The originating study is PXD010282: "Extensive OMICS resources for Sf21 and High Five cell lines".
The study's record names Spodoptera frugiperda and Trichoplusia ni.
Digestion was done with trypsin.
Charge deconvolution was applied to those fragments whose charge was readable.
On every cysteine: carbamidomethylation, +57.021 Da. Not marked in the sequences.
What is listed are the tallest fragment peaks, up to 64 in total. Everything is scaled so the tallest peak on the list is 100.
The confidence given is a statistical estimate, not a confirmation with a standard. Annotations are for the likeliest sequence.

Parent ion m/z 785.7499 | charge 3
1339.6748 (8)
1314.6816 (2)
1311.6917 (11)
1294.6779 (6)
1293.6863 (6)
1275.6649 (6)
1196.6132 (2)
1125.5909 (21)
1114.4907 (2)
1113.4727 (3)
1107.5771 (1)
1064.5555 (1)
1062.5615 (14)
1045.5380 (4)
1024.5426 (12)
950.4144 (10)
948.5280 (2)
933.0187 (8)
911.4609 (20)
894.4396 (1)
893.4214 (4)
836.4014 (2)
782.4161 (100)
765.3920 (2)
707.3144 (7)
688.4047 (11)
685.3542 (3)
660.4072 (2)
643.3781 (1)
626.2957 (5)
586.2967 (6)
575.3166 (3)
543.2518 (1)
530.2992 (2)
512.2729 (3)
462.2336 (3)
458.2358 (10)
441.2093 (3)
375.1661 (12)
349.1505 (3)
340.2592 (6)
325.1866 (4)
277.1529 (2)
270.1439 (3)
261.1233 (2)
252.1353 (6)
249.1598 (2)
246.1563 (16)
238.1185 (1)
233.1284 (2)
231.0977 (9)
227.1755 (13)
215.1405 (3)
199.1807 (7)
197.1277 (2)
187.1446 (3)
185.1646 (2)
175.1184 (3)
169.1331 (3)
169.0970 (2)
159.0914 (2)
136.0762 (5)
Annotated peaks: y1 +R 175.1184 | y2 +A 246.1563 | y4 +PD 458.2358 | y5 +Q 586.2967 | y7 +PV 782.4161 | y8 +E 911.4609 | y9 +L 1024.5426 | y10 +T 1125.5909 | y12 +PA 1293.6863 | b2 +LL 227.1755 | b3 +L 340.2592 | b6 +YGQ 688.4047 | b8 +PY 948.5280 | b9 +N 1062.5615 | y4-17 441.2093 | y7-17 765.3920 | y8-17 894.4396 | y10-18 1107.5771 | y12-18 1275.6649 | b9-17 1045.5380 | b12-17 1314.6816 | a2 199.1807 | a6 660.4072 | int(PA) 169.0970 | int(PV-28) 169.1331 | int(TL-28) 187.1446 | int(PV) 197.1277 | int(TL) 215.1405 | int(PY-28) 233.1284 | int(LY-28) 249.1598 | int(PAT-18) 252.1353 | int(PY) 261.1233 | int(PAT) 270.1439 | int(LY) 277.1529 | int(PVQ) 325.1866 | int(YGQ) 349.1505 | int(PYN) 375.1661 | int(LYGQ) 462.2336 | int(PATLE) 512.2729 | imm(Y) 136.0762
First choice: LLLYGQPYNPATLEPVQPDAR
Probability: 0.99
Other possibilities: -
Matched intensity: 78%
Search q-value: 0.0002
Observed mass: 2354.228 Da
Order taken from the database: Y4-Q6, P7-Y8, P10-A11, P15-V16, P18-D19